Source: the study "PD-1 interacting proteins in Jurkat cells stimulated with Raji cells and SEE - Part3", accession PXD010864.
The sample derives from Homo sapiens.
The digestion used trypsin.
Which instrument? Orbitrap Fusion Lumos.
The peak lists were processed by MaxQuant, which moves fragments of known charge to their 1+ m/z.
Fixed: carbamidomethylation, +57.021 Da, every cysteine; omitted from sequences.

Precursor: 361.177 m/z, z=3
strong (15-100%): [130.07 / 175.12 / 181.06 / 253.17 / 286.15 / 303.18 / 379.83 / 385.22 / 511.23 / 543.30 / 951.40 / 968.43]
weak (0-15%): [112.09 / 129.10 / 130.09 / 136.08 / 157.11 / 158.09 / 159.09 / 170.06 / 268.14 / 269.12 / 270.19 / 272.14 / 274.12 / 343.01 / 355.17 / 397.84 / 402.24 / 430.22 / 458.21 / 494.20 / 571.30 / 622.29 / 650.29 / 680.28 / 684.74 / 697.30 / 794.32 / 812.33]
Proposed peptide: LRDEEYEK
Match probability: 0.90
Mods: none
Elemental formula: C46H72N12O18
Calculated monoisotopic mass: 1080.5088 Da
Share of listed intensity explained: 37%
Bonds covered: 3 of 7
Protein match: EF-hand calcium-binding domain-containing protein 6 (EFCAB6, Q5THR3)
Position in protein: 208-215
Assignments: 968.43 (y7) | 951.40 (y7-NH3) | 385.22 (b3) | 253.17 (b2-NH3) | 697.30 (y5) | 129.10 (y1-H2O) | 794.32 (y6-H2O) | 270.19 (b2) | 812.33 (y6) | 136.08 (Y immonium) | 130.09 (y1-NH3) | 355.17 (p-H2O^3) | 112.09 (R-NH3 immonium) | 680.28 (y5-NH3)